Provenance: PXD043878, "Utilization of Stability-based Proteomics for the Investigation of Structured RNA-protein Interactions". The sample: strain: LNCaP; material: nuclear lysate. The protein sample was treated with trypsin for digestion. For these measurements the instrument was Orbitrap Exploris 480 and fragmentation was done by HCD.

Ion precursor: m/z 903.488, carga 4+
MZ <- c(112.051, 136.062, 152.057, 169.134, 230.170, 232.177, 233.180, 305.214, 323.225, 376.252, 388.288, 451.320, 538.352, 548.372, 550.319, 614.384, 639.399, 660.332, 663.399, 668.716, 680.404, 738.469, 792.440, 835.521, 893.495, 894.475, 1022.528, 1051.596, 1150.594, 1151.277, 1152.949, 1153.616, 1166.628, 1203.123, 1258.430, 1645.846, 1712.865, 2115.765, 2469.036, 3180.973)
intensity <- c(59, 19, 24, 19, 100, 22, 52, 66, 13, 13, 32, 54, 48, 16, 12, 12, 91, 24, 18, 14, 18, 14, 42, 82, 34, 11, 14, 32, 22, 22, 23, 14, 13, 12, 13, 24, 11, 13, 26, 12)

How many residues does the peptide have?
Length: 22 residues.

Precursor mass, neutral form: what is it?
Neutral mass = 4 × (m/z − 1.00728) = 3609.923 Da.

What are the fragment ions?
451.32 (y1), 538.35 (y2), 639.40 (y3), 738.47 (y4), 835.52 (y5), 1051.60 (y7), 1166.63 (y8), 550.32 (b3), 663.40 (b4), 792.44 (b5), 893.50 (b6), 1022.53 (b7), 1150.59 (b8), 305.21 (tag ion)

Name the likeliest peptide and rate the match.
(tmtpro)-GSTIETEQK(tmtpro)EDK(tmtpro)GEDSEPVTSK(tmtpro), probability 99%

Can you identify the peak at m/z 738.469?
The peak at m/z 738.469 belongs to y4, i.e. the last 4 residues (VTSK), charge 1+.

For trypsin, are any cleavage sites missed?
The enzyme failed to cut after K9 and K12, giving a count of 2.

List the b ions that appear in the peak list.
b3, b4, b5, b6, b7 and b8.